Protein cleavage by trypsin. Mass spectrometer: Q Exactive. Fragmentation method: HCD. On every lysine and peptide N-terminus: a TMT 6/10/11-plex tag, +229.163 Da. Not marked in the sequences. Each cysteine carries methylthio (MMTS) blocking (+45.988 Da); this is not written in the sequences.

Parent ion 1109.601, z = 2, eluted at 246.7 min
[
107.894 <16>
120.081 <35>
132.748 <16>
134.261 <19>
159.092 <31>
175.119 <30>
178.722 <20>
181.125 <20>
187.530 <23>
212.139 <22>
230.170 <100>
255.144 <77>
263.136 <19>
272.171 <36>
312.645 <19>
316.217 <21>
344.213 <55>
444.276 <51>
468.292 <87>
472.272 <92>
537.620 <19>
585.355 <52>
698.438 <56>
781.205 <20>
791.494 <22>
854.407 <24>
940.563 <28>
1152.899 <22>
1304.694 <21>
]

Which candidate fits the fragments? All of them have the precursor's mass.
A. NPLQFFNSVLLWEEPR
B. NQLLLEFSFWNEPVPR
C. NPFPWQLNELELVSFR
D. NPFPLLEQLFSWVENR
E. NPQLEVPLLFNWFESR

B, i.e. NQLLLEFSFWNEPVPR.

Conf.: 0.99
Labelled peaks: imm(F) at 120.081; imm(W) at 159.092; y1+ at 175.119; intact tag at 230.170; y2-NH3+ at 255.144; y2+ at 272.171; a1+ at 316.217; b1+ at 344.213; a2+ at 444.276; y4+ at 468.292; b2+ at 472.272; b3+ at 585.355; b4+ at 698.438; b6+ at 940.563